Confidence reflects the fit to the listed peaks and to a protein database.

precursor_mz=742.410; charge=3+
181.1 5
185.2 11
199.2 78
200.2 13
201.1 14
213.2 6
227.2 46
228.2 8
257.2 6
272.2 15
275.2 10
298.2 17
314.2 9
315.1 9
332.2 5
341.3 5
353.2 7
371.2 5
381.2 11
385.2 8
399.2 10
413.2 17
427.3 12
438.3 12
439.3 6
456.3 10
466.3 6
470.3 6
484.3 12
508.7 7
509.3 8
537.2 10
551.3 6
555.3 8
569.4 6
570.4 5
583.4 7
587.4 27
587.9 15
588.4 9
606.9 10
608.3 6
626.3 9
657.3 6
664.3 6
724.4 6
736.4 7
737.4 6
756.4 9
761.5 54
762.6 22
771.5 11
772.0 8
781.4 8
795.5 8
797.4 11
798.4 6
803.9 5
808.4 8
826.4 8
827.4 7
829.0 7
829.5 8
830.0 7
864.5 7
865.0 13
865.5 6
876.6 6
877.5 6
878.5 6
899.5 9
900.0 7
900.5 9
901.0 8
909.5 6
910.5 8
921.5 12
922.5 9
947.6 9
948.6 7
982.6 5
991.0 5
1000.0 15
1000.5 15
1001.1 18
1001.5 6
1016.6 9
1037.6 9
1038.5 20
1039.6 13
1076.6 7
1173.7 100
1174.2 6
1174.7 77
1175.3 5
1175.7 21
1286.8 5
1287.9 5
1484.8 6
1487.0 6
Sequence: IIAEAAN(+0.98)GPTLPEADPIIYKK
Confidence: 95%
Formula: C102H165N23O32
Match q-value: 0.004
Protein's organism: Nitrosopumilus maritimus
Precursor neutral mass: 2224.208 Da
Residues whose order the peaks leave open: P9-T10
Fragment ions: 1173.7: y10, 199.2: a2, 761.5: y6, 227.2: b2, 587.4: y10^2+, 762.6: y6 iso1, 298.2: b3, 1000.0: y19^2+, 438.3: y3, 427.3: b4, 921.5: b10-18, 381.2: y6^2+, 771.5: y14^2+, 275.2: y2, 947.6: y8, 922.5: b10-18 iso1, 781.4: b16^2+, 900.0: y17^2+, 864.5: y16^2+, 1076.6: y9, 569.4: b6, 876.6: y7, 1484.8: y13, 257.2: y2-18, 1286.8: y11, 991.0: y19-18^2+

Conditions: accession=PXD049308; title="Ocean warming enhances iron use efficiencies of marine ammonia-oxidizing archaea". The sample originates from Nitrosopumilus maritimus SCM1. Sample details: strain: SCM1; material: whole cells; medium: trace metal clean medium with 1 mM ammonia. Cleavage enzyme: trypsin. Analysis was carried out on Orbitrap Fusion. MS2 resolution: low (0.5 m/z tolerance).